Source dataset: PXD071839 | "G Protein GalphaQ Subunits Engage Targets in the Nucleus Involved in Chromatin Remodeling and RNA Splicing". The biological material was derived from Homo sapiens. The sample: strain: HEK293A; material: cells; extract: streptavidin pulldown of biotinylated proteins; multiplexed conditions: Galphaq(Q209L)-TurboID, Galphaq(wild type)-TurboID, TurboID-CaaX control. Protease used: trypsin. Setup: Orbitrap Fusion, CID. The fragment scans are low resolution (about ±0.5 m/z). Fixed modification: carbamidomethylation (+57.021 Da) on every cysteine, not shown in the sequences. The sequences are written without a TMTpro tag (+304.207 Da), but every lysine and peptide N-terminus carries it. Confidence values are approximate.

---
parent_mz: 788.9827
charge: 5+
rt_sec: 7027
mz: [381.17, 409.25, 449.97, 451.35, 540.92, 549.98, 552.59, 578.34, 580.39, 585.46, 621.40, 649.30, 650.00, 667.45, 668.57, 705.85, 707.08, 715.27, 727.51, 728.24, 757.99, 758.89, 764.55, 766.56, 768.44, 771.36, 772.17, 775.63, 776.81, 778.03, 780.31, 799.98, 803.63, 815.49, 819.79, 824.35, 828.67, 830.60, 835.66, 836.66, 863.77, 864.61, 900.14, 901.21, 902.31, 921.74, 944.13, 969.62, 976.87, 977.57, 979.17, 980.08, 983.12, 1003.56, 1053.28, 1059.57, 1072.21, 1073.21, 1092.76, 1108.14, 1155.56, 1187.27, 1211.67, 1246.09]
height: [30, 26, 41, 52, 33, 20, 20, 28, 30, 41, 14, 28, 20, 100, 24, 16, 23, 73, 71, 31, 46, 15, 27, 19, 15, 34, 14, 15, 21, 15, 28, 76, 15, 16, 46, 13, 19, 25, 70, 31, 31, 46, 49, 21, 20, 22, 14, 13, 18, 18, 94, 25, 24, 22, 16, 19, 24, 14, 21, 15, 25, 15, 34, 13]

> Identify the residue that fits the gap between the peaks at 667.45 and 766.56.
Peak-to-peak difference 99.11; matches valine (V), residue mass 99.07.

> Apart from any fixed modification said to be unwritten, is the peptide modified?
No reportable modification.

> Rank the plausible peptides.
ASAGHAVSIAQDDAGADDWETDPDFVNDVSEK - 0.99

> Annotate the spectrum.
451.35 y1 +K; 580.39 y2 +E; 667.45 y3 +S; 766.56 y4 +V; 621.40 y8 2+; 727.51 y10 2+ +PD; 835.66 y12 2+ +TD; 900.14 y13 2+ +E; 1108.14 y16 2+ +DDW; 728.24 b5; 449.97 b7 2+ +AV; 549.98 b9 2+ +SI; 585.46 b10 2+ +A; 707.08 b12 2+ +QD; 764.55 b13 2+ +D; 799.98 b14 2+ +A; 828.67 b15 2+ +G; 863.77 b16 2+ +A; 921.74 b17 2+ +D; 979.17 b18 2+ +D; 1072.21 b19 2+ +W; 1187.27 b21 2+ +ET; 977.57 y6-H2O; 649.30 b11 2+ or y3-H2O; 668.57 y3 M+1